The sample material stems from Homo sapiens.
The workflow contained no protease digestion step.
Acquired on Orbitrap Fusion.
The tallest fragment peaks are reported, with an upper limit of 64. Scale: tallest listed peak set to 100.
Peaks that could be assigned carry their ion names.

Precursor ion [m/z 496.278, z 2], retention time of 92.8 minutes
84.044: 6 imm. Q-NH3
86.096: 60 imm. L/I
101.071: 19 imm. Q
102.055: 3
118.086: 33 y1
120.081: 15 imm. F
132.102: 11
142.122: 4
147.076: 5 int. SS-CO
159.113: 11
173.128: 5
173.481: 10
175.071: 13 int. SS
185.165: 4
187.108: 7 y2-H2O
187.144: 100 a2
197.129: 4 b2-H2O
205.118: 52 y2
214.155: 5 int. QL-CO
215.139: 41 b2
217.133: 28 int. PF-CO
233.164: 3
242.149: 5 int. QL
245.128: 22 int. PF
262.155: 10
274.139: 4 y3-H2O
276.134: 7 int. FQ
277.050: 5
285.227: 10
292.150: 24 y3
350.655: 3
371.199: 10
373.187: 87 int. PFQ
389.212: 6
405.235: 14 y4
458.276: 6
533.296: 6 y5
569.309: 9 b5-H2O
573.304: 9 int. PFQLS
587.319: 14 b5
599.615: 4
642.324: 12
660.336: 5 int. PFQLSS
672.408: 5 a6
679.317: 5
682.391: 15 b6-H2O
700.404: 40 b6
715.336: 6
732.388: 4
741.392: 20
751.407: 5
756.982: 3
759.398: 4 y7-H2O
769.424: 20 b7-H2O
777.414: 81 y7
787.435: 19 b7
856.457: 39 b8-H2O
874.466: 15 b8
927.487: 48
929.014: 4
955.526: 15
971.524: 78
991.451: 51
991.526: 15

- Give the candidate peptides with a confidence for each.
  TLPFQLSSV
Estimated probability: 99%
Not ruled out: none in contention

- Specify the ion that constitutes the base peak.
  mz=187.144; ion=a2; description=the first 2 residues (TL), charge 1+, minus CO

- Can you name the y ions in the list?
  y1, y2, y3, y4, y5 and y7.

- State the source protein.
  ATPase MORC2 (MORC2, Q9Y6X9), residues 507 to 515.

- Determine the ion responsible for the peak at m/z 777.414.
  m/z 777.414 is due to y7, that is, the last 7 residues (PFQLSSV), charge 1+.